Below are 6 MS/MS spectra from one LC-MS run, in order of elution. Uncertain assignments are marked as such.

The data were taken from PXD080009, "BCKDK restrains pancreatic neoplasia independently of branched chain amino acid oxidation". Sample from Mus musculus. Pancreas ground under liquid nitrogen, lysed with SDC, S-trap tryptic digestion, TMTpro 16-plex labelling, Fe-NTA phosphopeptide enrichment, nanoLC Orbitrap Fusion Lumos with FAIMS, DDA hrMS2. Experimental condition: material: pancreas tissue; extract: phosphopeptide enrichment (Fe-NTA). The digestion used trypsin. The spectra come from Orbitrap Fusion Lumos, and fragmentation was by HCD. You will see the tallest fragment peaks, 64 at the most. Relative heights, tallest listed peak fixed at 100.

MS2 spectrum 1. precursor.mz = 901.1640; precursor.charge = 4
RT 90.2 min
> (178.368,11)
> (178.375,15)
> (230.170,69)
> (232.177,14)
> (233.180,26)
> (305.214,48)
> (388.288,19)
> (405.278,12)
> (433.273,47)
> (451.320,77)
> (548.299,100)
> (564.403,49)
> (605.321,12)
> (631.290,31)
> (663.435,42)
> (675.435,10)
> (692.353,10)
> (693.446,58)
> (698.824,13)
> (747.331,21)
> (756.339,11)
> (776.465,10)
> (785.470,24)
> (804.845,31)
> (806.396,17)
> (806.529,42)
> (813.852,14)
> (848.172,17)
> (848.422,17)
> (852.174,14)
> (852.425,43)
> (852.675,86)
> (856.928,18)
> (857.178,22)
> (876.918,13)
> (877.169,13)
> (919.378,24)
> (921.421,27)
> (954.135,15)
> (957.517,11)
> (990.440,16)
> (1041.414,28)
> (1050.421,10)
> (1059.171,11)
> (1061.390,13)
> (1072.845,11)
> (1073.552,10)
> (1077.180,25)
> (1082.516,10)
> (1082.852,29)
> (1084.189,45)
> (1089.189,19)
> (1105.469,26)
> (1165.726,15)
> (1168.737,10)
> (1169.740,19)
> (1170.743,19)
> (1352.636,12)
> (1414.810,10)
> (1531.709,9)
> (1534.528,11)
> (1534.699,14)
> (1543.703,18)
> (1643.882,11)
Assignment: [TMTpro]-QNGSNDSDRY[Phospho]S[Phospho]DNDEDSK[TMTpro]IELK[TMTpro]
Reliability: 0.20
Lower-ranked matches: [TMTpro]-QNGS[Phospho]NDS[Phospho]DRYSDNDEDSK[TMTpro]IELK[TMTpro] (confidence 0.20); [TMTpro]-QNGS[Phospho]NDSDRYS[Phospho]DNDEDSK[TMTpro]IELK[TMTpro] (confidence 0.20); [TMTpro]-QNGSNDS[Phospho]DRYS[Phospho]DNDEDSK[TMTpro]IELK[TMTpro] (confidence 0.15)
Same sequence; the site is what is uncertain.
Measured neutral mass: 3600.627 Da
Assignments (first sequence):
> (178.368,11) "n/a"
> (178.375,15) "n/a"
> (230.170,69) "n/a"
> (232.177,14) "n/a"
> (233.180,26) "n/a"
> (305.214,48) "cleaved tag"
> (388.288,19) "n/a"
> (405.278,12) "a1"
> (433.273,47) "b1"
> (451.320,77) "y1"
> (548.299,100) "n/a"
> (564.403,49) "y2"
> (605.321,12) "n/a"
> (631.290,31) "b9-NH3^2+"
> (663.435,42) "y6^2+"
> (675.435,10) "y3-H2O"
> (692.353,10) "n/a"
> (693.446,58) "y3"
> (698.824,13) "n/a"
> (747.331,21) "n/a"
> (756.339,11) "n/a"
> (776.465,10) "y8-H2O^2+"
> (785.470,24) "y8^2+"
> (804.845,31) "n/a"
> (806.396,17) "n/a"
> (806.529,42) "y4"
> (813.852,14) "n/a"
> (848.172,17) "n/a"
> (848.422,17) "n/a"
> (852.174,14) "n/a"
> (852.425,43) "n/a"
> (852.675,86) "n/a"
> (856.928,18) "n/a"
> (857.178,22) "n/a"
> (876.918,13) "n/a"
> (877.169,13) "n/a"
> (919.378,24) "n/a"
> (921.421,27) "n/a"
> (954.135,15) "n/a"
> (957.517,11) "y11^2+"
> (990.440,16) "b7-NH3"
> (1041.414,28) "n/a"
> (1050.421,10) "n/a"
> (1059.171,11) "n/a"
> (1061.390,13) "n/a"
> (1072.845,11) "n/a"
> (1073.552,10) "n/a"
> (1077.180,25) "n/a"
> (1082.516,10) "n/a"
> (1082.852,29) "n/a"
> (1084.189,45) "n/a"
> (1089.189,19) "n/a"
> (1105.469,26) "b8-NH3"
> (1165.726,15) "n/a"
> (1168.737,10) "n/a"
> (1169.740,19) "n/a"
> (1170.743,19) "n/a"
> (1352.636,12) "n/a"
> (1414.810,10) "n/a"
> (1531.709,9) "n/a"
> (1534.528,11) "n/a"
> (1534.699,14) "n/a"
> (1543.703,18) "n/a"
> (1643.882,11) "n/a"

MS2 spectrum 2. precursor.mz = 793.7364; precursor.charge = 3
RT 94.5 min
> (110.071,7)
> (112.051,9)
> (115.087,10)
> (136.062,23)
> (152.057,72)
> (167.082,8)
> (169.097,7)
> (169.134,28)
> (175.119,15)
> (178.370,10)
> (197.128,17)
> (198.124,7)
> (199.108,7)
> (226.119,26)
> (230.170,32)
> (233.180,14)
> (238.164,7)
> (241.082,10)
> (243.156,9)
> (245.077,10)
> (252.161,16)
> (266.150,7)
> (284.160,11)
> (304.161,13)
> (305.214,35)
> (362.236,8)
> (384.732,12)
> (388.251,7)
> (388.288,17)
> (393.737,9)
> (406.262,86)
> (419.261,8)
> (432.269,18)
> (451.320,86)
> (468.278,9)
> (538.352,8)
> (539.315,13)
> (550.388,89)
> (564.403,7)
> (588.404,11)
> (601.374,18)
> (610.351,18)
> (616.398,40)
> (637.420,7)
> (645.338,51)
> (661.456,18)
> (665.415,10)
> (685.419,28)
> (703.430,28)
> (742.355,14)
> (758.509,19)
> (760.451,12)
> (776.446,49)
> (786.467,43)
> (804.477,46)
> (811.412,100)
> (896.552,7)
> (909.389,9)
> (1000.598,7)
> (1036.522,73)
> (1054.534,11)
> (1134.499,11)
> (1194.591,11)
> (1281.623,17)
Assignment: [TMTpro]-TPISTPVSGTPQPS[Phospho]PMIER
Reliability: 0.99
Mods: a TMTpro tag on the N-terminus and phosphorylation on S14
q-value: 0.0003
Measured neutral mass: 2378.187 Da
Order not shown by the fragments: P2-I3, P6-V7, S8-T10, P11-Q12, P13-S14, P15-I17
Assignments:
> (110.071,7) "n/a"
> (112.051,9) "n/a"
> (115.087,10) "n/a"
> (136.062,23) "n/a"
> (152.057,72) "n/a"
> (167.082,8) "n/a"
> (169.097,7) "n/a"
> (169.134,28) "internal-PV-CO"
> (175.119,15) "y1"
> (178.370,10) "n/a"
> (197.128,17) "internal-PV"
> (198.124,7) "internal-PQ-CO"
> (199.108,7) "internal-TP"
> (226.119,26) "internal-PQ"
> (230.170,32) "n/a"
> (233.180,14) "n/a"
> (238.164,7) "n/a"
> (241.082,10) "n/a"
> (243.156,9) "n/a"
> (245.077,10) "n/a"
> (252.161,16) "n/a"
> (266.150,7) "internal-PVS-H2O"
> (284.160,11) "internal-PVS"
> (304.161,13) "y2"
> (305.214,35) "cleaved tag"
> (362.236,8) "n/a"
> (384.732,12) "n/a"
> (388.251,7) "n/a"
> (388.288,17) "n/a"
> (393.737,9) "n/a"
> (406.262,86) "b1"
> (419.261,8) "n/a"
> (432.269,18) "n/a"
> (451.320,86) "n/a"
> (468.278,9) "n/a"
> (538.352,8) "n/a"
> (539.315,13) "n/a"
> (550.388,89) "n/a"
> (564.403,7) "n/a"
> (588.404,11) "a3"
> (601.374,18) "n/a"
> (610.351,18) "n/a"
> (616.398,40) "b3"
> (637.420,7) "n/a"
> (645.338,51) "y5"
> (661.456,18) "n/a"
> (665.415,10) "n/a"
> (685.419,28) "b4-H2O"
> (703.430,28) "b4"
> (742.355,14) "n/a"
> (758.509,19) "n/a"
> (760.451,12) "n/a"
> (776.446,49) "n/a"
> (786.467,43) "b5-H2O"
> (804.477,46) "b5"
> (811.412,100) "y7-H3PO4"
> (896.552,7) "n/a"
> (909.389,9) "y7"
> (1000.598,7) "b7"
> (1036.522,73) "y9-H3PO4"
> (1054.534,11) "n/a"
> (1134.499,11) "y9"
> (1194.591,11) "y11-H3PO4"
> (1281.623,17) "y12-H3PO4"

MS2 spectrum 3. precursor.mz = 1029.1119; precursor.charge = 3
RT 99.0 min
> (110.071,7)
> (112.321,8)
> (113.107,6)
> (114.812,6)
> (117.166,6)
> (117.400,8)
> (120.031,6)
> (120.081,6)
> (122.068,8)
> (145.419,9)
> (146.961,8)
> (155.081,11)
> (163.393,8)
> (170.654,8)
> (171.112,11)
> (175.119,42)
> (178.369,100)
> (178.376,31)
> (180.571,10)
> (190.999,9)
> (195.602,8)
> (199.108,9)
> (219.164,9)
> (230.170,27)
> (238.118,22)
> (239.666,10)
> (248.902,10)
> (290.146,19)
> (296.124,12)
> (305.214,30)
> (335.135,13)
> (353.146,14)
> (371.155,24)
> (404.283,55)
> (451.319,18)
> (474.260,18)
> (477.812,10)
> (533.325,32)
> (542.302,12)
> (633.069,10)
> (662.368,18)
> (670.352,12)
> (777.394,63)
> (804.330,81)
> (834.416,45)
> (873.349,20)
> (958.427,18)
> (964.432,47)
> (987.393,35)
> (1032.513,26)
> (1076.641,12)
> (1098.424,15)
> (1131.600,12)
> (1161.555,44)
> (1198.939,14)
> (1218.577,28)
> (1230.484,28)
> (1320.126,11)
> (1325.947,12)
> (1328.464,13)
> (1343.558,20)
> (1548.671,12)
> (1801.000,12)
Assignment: [TMTpro]-VEEDGPTEGPTDILDQNS[Phospho]PQC[Carbamidomethyl]EDR
Reliability: 0.99
Mods: a TMTpro tag on the N-terminus, phosphorylation on S18 and carbamidomethylation on C21
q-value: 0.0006
Measured neutral mass: 3084.314 Da
Order not shown by the fragments: P6-T7, P10-L14, D15-S18, P19-E22
Assignments:
> (110.071,7) "n/a"
> (112.321,8) "n/a"
> (113.107,6) "n/a"
> (114.812,6) "n/a"
> (117.166,6) "n/a"
> (117.400,8) "n/a"
> (120.031,6) "n/a"
> (120.081,6) "n/a"
> (122.068,8) "n/a"
> (145.419,9) "n/a"
> (146.961,8) "n/a"
> (155.081,11) "internal-GP"
> (163.393,8) "n/a"
> (170.654,8) "n/a"
> (171.112,11) "internal-PT-CO"
> (175.119,42) "y1"
> (178.369,100) "n/a"
> (178.376,31) "n/a"
> (180.571,10) "n/a"
> (190.999,9) "n/a"
> (195.602,8) "n/a"
> (199.108,9) "internal-PT"
> (219.164,9) "n/a"
> (230.170,27) "n/a"
> (238.118,22) "n/a"
> (239.666,10) "n/a"
> (248.902,10) "n/a"
> (290.146,19) "y2"
> (296.124,12) "n/a"
> (305.214,30) "cleaved tag"
> (335.135,13) "n/a"
> (353.146,14) "n/a"
> (371.155,24) "internal-DGPT"
> (404.283,55) "b1"
> (451.319,18) "n/a"
> (474.260,18) "n/a"
> (477.812,10) "n/a"
> (533.325,32) "b2"
> (542.302,12) "n/a"
> (633.069,10) "n/a"
> (662.368,18) "b3"
> (670.352,12) "n/a"
> (777.394,63) "b4"
> (804.330,81) "y6"
> (834.416,45) "b5"
> (873.349,20) "y7-H3PO4"
> (958.427,18) "n/a"
> (964.432,47) "n/a"
> (987.393,35) "y8-H3PO4"
> (1032.513,26) "b7"
> (1076.641,12) "n/a"
> (1098.424,15) "n/a"
> (1131.600,12) "n/a"
> (1161.555,44) "b8"
> (1198.939,14) "n/a"
> (1218.577,28) "b9"
> (1230.484,28) "y10-H3PO4"
> (1320.126,11) "n/a"
> (1325.947,12) "n/a"
> (1328.464,13) "y10"
> (1343.558,20) "y11-H3PO4"
> (1548.671,12) "n/a"
> (1801.000,12) "n/a"

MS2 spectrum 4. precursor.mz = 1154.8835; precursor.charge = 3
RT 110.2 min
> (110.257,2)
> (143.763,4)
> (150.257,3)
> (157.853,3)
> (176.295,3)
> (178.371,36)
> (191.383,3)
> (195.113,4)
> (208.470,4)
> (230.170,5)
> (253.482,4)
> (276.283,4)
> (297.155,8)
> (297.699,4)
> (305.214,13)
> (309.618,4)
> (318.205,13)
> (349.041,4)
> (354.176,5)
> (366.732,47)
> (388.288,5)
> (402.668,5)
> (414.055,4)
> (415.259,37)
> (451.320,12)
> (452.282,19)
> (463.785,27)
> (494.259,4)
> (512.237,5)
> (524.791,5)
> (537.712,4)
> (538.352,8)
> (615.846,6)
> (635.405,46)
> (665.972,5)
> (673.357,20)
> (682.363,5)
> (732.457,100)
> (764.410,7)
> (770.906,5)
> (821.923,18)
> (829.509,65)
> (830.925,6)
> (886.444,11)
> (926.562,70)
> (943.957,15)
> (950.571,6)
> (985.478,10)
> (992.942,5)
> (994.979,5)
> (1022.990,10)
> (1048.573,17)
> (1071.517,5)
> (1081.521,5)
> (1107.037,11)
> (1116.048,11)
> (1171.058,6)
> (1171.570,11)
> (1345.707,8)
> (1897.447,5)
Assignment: [TMTpro]-FPVREDLS[Phospho]DVTDEDT[Phospho]GPAQPPPPSK[TMTpro]
Reliability: 0.60
Lower-ranked matches: [TMTpro]-FPVREDLS[Phospho]DVT[Phospho]DEDTGPAQPPPPSK[TMTpro] (confidence 0.25)
Same sequence; the site is what is uncertain.
Measured neutral mass: 3461.629 Da
Assignments (first sequence):
> (110.257,2) "n/a"
> (143.763,4) "n/a"
> (150.257,3) "n/a"
> (157.853,3) "n/a"
> (176.295,3) "n/a"
> (178.371,36) "n/a"
> (191.383,3) "n/a"
> (195.113,4) "internal-PP"
> (208.470,4) "n/a"
> (230.170,5) "n/a"
> (253.482,4) "n/a"
> (276.283,4) "n/a"
> (297.155,8) "internal-PAQ"
> (297.699,4) "n/a"
> (305.214,13) "cleaved tag"
> (309.618,4) "n/a"
> (318.205,13) "y3^2+"
> (349.041,4) "n/a"
> (354.176,5) "internal-GPAQ"
> (366.732,47) "y4^2+"
> (388.288,5) "n/a"
> (402.668,5) "n/a"
> (414.055,4) "n/a"
> (415.259,37) "y5^2+"
> (451.320,12) "y1"
> (452.282,19) "b1"
> (463.785,27) "y6^2+"
> (494.259,4) "n/a"
> (512.237,5) "n/a"
> (524.791,5) "b6^2+"
> (537.712,4) "n/a"
> (538.352,8) "y2"
> (615.846,6) "b8-H3PO4^2+"
> (635.405,46) "y3"
> (665.972,5) "n/a"
> (673.357,20) "b9-H3PO4^2+"
> (682.363,5) "n/a"
> (732.457,100) "y4"
> (764.410,7) "n/a"
> (770.906,5) "n/a"
> (821.923,18) "n/a"
> (829.509,65) "y5"
> (830.925,6) "b12-H3PO4^2+"
> (886.444,11) "n/a"
> (926.562,70) "y6"
> (943.957,15) "n/a"
> (950.571,6) "n/a"
> (985.478,10) "n/a"
> (992.942,5) "b14-H2O^2+"
> (994.979,5) "n/a"
> (1022.990,10) "n/a"
> (1048.573,17) "b6"
> (1071.517,5) "n/a"
> (1081.521,5) "n/a"
> (1107.037,11) "n/a"
> (1116.048,11) "n/a"
> (1171.058,6) "n/a"
> (1171.570,11) "n/a"
> (1345.707,8) "b9-H3PO4"
> (1897.447,5) "n/a"

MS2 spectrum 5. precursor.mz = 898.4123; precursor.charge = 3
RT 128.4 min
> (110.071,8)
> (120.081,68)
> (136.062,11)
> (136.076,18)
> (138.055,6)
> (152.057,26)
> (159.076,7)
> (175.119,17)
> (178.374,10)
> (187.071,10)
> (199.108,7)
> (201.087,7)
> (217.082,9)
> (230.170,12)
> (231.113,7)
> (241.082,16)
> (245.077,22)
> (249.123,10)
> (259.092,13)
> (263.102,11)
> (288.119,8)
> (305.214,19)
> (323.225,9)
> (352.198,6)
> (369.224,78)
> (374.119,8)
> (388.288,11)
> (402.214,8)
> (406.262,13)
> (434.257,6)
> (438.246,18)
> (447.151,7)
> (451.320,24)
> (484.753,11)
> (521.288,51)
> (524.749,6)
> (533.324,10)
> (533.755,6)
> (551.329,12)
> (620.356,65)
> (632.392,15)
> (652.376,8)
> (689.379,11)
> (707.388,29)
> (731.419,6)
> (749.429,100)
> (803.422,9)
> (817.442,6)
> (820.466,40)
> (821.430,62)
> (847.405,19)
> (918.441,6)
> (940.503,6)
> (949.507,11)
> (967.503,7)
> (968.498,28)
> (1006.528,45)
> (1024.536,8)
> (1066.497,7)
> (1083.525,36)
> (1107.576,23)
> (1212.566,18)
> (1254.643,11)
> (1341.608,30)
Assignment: [TMTpro]-TDVSNFDEEFTGEAPTLS[Phospho]PPR
Reliability: 0.99
Mods: a TMTpro tag on the N-terminus and phosphorylation on S18
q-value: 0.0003
Measured neutral mass: 2692.215 Da
Order not shown by the fragments: F10-E13, P15-S18
Assignments:
> (110.071,8) "n/a"
> (120.081,68) "imm F"
> (136.062,11) "n/a"
> (136.076,18) "n/a"
> (138.055,6) "n/a"
> (152.057,26) "n/a"
> (159.076,7) "internal-TG"
> (175.119,17) "y1"
> (178.374,10) "n/a"
> (187.071,10) "internal-GE"
> (199.108,7) "internal-PT"
> (201.087,7) "internal-EA"
> (217.082,9) "internal-DE-CO"
> (230.170,12) "n/a"
> (231.113,7) "internal-FT-H2O"
> (241.082,16) "internal-EE-H2O"
> (245.077,22) "internal-DE"
> (249.123,10) "internal-FT"
> (259.092,13) "internal-EE"
> (263.102,11) "internal-FD"
> (288.119,8) "internal-TGE"
> (305.214,19) "cleaved tag"
> (323.225,9) "n/a"
> (352.198,6) "y3-NH3"
> (369.224,78) "y3"
> (374.119,8) "internal-DEE"
> (388.288,11) "n/a"
> (402.214,8) "n/a"
> (406.262,13) "b1"
> (434.257,6) "n/a"
> (438.246,18) "y4-H3PO4"
> (447.151,7) "n/a"
> (451.320,24) "n/a"
> (484.753,11) "n/a"
> (521.288,51) "b2"
> (524.749,6) "n/a"
> (533.324,10) "n/a"
> (533.755,6) "n/a"
> (551.329,12) "y5-H3PO4"
> (620.356,65) "b3"
> (632.392,15) "n/a"
> (652.376,8) "y6-H3PO4"
> (689.379,11) "b4-H2O"
> (707.388,29) "b4"
> (731.419,6) "n/a"
> (749.429,100) "y7-H3PO4"
> (803.422,9) "b5-H2O"
> (817.442,6) "n/a"
> (820.466,40) "y8-H3PO4"
> (821.430,62) "b5"
> (847.405,19) "y7"
> (918.441,6) "y8"
> (940.503,6) "a6"
> (949.507,11) "y9-H3PO4"
> (967.503,7) "n/a"
> (968.498,28) "b6"
> (1006.528,45) "y10-H3PO4"
> (1024.536,8) "n/a"
> (1066.497,7) "b7-NH3"
> (1083.525,36) "b7"
> (1107.576,23) "y11-H3PO4"
> (1212.566,18) "b8"
> (1254.643,11) "y12-H3PO4"
> (1341.608,30) "b9"

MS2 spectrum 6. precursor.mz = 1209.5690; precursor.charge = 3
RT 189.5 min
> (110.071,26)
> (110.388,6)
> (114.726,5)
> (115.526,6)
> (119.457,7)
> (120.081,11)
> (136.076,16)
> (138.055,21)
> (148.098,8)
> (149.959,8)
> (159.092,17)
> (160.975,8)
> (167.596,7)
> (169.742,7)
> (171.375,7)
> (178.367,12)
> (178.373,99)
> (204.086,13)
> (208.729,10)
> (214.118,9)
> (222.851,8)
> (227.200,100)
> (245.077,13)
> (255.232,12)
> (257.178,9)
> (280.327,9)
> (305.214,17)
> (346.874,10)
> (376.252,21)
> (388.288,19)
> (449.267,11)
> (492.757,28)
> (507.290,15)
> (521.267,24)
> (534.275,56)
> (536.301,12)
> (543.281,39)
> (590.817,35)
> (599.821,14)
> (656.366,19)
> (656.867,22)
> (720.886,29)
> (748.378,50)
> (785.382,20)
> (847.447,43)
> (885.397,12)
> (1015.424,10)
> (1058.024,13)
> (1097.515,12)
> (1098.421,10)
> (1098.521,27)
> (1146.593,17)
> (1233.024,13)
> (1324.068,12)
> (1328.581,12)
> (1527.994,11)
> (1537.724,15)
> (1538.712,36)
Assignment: [TMTpro]-GSSPDVHTLLEITEESDAVLVDK[TMTpro]S[Phospho]DS[Phospho]D
Reliability: 0.75
Lower-ranked matches: [TMTpro]-GSSPDVHTLLEITEES[Phospho]DAVLVDK[TMTpro]S[Phospho]DSD (confidence 0.05)
Same sequence; the site is what is uncertain.
Measured neutral mass: 3625.685 Da
Assignments (first sequence):
> (110.071,26) "imm H"
> (110.388,6) "n/a"
> (114.726,5) "n/a"
> (115.526,6) "n/a"
> (119.457,7) "n/a"
> (120.081,11) "n/a"
> (136.076,16) "n/a"
> (138.055,21) "n/a"
> (148.098,8) "n/a"
> (149.959,8) "n/a"
> (159.092,17) "n/a"
> (160.975,8) "n/a"
> (167.596,7) "n/a"
> (169.742,7) "n/a"
> (171.375,7) "n/a"
> (178.367,12) "n/a"
> (178.373,99) "n/a"
> (204.086,13) "n/a"
> (208.729,10) "n/a"
> (214.118,9) "n/a"
> (222.851,8) "n/a"
> (227.200,100) "n/a"
> (245.077,13) "n/a"
> (255.232,12) "n/a"
> (257.178,9) "n/a"
> (280.327,9) "n/a"
> (305.214,17) "cleaved tag"
> (346.874,10) "n/a"
> (376.252,21) "n/a"
> (388.288,19) "n/a"
> (449.267,11) "b2"
> (492.757,28) "b7^2+"
> (507.290,15) "n/a"
> (521.267,24) "n/a"
> (534.275,56) "b8-H2O^2+"
> (536.301,12) "b3"
> (543.281,39) "b8^2+"
> (590.817,35) "b9-H2O^2+"
> (599.821,14) "b9^2+"
> (656.366,19) "b10^2+"
> (656.867,22) "b10^2+ 13C"
> (720.886,29) "b11^2+"
> (748.378,50) "b5"
> (785.382,20) "n/a"
> (847.447,43) "b6"
> (885.397,12) "n/a"
> (1015.424,10) "n/a"
> (1058.024,13) "b17^2+"
> (1097.515,12) "n/a"
> (1098.421,10) "n/a"
> (1098.521,27) "n/a"
> (1146.593,17) "n/a"
> (1233.024,13) "n/a"
> (1324.068,12) "n/a"
> (1328.581,12) "n/a"
> (1527.994,11) "n/a"
> (1537.724,15) "n/a"
> (1538.712,36) "n/a"